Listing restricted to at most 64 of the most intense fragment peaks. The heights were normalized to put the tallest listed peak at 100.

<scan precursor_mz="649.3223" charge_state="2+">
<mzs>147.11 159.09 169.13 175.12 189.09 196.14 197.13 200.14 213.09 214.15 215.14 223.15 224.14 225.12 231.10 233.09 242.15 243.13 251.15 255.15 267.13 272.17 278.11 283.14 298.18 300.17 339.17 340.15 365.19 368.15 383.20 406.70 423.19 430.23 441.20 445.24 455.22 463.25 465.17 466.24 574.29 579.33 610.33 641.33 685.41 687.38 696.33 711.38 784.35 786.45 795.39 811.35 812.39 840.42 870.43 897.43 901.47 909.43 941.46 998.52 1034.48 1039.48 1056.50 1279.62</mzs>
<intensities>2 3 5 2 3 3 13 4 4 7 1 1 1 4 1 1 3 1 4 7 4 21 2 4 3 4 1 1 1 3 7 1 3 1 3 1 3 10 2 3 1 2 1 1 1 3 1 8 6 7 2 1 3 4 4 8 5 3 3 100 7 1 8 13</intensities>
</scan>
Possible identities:
1. QLDTETNLHLN, 99%
PTMs: none; Formula: C54H88N16O21; Calculated mass: 1296.6310 Da; Precursor mass error: -0.7 ppm; Backbone bonds with an ion: 6 of 10; Source protein: Nucleoprotein TPR (TPR, P12270); Location: 879-889; Species: Homo sapiens; Precursor neutral mass: 1296.630 Da; Peptide ends: one end was not made by the enzyme
Interpreted peaks:
- y3, 383.20
- y5, 610.33
- y6, 711.38
- y7, 840.42
- y8, 941.46
- y9, 1056.50
- b2, 242.15
- y9-NH3, 1039.48
- b2-H2O, 224.14
- b2-NH3, 225.12
- b3-H2O, 339.17
- b3-NH3, 340.15
- b4-NH3, 441.20
- b7-H2O, 784.35
- b8-H2O, 897.43
- b9-H2O, 1034.48
- b10-H2O(2+), 574.29
- a2, 214.15
- int(TNLH), 466.24

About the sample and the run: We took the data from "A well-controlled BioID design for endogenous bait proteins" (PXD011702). The sample material stems from Homo sapiens. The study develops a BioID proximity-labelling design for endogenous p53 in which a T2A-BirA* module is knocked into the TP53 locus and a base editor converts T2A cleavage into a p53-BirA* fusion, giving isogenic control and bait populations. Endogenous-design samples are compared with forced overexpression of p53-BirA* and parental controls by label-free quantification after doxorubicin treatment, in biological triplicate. Experimental condition: strain: HCT116; material: cells; treatment: doxorubicin and biotin; dose: doxorubicin 1 µM; biotin 50 µM; time: 24 h; medium: McCoy's 5A with dialyzed FBS; extract: streptavidin enrichment of biotinylated proteins. Proteins were digested with trypsin. MS used: Q Exactive. Processing: isotope clusters collapsed and converted to charge 1; other peaks left as measured.